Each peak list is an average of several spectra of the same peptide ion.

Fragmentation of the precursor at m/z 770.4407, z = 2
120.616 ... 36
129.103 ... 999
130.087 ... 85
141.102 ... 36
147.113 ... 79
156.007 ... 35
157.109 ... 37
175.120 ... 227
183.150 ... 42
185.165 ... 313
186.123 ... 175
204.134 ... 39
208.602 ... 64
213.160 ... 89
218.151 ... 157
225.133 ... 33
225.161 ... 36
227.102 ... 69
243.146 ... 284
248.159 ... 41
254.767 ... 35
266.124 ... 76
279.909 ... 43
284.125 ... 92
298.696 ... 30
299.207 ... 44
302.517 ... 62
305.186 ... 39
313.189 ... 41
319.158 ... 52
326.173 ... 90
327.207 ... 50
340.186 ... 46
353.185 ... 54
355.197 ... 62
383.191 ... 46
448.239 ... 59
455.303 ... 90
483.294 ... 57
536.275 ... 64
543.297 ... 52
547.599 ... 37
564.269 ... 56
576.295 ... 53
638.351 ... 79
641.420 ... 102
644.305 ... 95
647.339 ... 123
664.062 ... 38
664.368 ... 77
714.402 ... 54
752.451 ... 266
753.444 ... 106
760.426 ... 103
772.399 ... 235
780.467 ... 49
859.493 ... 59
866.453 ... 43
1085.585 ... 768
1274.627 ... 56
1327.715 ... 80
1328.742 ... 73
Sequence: LVGGKPEVLAQTEAK
Posterior probability: 0.99
Also possible: -
Formula: C68H118N18O22 | Calculated monoisotopic mass: 1538.8668 Da | Explained intensity: 59% | Bond coverage: 10 of 14 | Residues the ladder does not order: L1-V2, P6-E7, T12-E13
Explained peaks: y1 147.113, y2 218.151, y4 448.239, y5 576.295, y6 647.339, y7 760.426, y8 859.493, y10 1085.585, y10²⁺ 543.297, y13 1327.715, y13²⁺ 664.368, b2 213.160, b4 327.207, b5 455.303, b8 780.467, y1-H2O 129.103, y1-NH3 130.087, a2 185.165, a4 299.207, internal GGK 243.146, internal LAQ 313.189, internal PEV 326.173, internal KPE 355.197, internal PEVLAQ 638.351

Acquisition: The origin of the sample is Escherichia coli. Fragmentation: HCD.